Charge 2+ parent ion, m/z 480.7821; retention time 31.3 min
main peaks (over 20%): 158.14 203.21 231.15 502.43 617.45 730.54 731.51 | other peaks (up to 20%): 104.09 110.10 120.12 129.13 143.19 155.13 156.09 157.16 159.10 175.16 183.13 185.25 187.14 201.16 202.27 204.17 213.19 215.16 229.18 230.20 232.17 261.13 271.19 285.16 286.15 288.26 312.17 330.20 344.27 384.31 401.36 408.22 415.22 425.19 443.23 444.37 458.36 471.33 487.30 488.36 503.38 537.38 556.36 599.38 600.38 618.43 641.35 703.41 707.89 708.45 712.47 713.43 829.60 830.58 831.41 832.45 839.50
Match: MVIDTILR - 99%
Modifications: none
Molecular formula: C42H77N11O12S
Theoretical neutral mass: 959.5474 Da
Bonds covered: 7 of 7
Source protein: 4Fe-4S ferredoxin iron-sulfur binding domain protein (Nmar_0443, A9A5E0)
Location: 131-138
Organism: Nitrosopumilus maritimus
Order not fixed by the main ion series: none
Peak identities: y1-NH3 = 158.14, y1 = 175.16, a2 = 203.21, b2 = 231.15, y2-NH3 = 271.19, y2 = 288.26, y3 = 401.36, y4 = 502.43, y4 isotope = 503.38, y5-H2O = 599.38, y5 = 617.45, y5 isotope = 618.43, y6-NH3 = 713.43, y6 = 730.54, y6 isotope = 731.51, y7 = 829.60, y7 isotope = 830.58

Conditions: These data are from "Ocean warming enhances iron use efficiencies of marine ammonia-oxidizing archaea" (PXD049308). organism=Nitrosopumilus maritimus SCM1. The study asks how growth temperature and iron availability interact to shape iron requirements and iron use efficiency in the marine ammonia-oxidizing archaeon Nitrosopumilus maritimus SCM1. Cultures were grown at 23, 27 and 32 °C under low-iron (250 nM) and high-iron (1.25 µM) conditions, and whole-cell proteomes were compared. Recorded for this sample: strain: SCM1; material: whole cells; medium: trace metal clean medium with 1 mM ammonia. Peptides were produced with trypsin as the protease. Spectra were acquired on Orbitrap Fusion. Fragment masses are of low resolution, good to about 0.5 m/z.